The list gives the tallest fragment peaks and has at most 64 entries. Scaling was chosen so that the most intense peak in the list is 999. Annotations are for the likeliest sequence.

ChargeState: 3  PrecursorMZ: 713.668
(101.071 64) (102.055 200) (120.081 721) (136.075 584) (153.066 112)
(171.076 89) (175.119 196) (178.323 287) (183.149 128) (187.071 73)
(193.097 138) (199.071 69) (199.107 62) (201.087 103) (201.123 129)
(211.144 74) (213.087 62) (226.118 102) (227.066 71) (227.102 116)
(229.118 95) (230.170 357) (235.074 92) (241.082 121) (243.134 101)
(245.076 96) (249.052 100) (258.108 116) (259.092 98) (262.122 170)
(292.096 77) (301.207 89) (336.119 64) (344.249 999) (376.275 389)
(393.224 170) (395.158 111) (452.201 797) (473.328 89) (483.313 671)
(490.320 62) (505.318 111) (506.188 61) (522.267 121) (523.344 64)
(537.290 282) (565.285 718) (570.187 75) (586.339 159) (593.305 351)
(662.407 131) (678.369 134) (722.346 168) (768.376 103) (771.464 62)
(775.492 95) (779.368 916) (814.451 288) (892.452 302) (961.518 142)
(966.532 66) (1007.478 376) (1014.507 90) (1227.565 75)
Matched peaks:
ion	m/z
y1 +R	175.119
y3 +FA	393.224
y4 +E	522.267
y5 +A	593.305
y6 +E	722.346
y7 +G	779.368
y8 +L	892.452
y9 +D	1007.478
y11 +GY	1227.565
b1 +(+229.16)-A	301.207
b2 +C(+47.98)	452.201
b3 +L	565.285
b4 +I	678.369
a3	537.290
int. GE	187.071
int. EA	201.087
int. IS	201.123
int. DL	229.118
int. SM(+15.99)	235.074
int. GEA	258.108
int. SM(+15.99)G	292.096
int. GYD	336.119
imm E	102.055
imm F	120.081
imm Y	136.075
cleaved tag	230.170
Suggested sequence: (+229.16)-AC(+47.98)LISM(+15.99)GYDLGEAEFAR
P(correct): 0.90
Next best: none
PTMs: a TMT 6/10/11-plex tag on the N-terminus, trioxidation on C2 and oxidation on M6
Formula: C88[13C]4H144N21[15N]O32S2
Calculated mass: 2137.9863 Da
Matched intensity: 56%
Backbone bonds with an ion: 13 of 16
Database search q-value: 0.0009
Protein's organism: Mus musculus
Observed mass: 2137.982 Da

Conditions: This sample is of Mus musculus origin. The sample: strain: C57BL/6J; material: quadriceps muscle; extract: TiO2 phosphopeptide enrichment (acetyl-lysine flow-through); sex: male; mixed groups: young, aged, aged + Corylin, pooled reference. Protease used: trypsin. The peptides were measured on Orbitrap Fusion Lumos.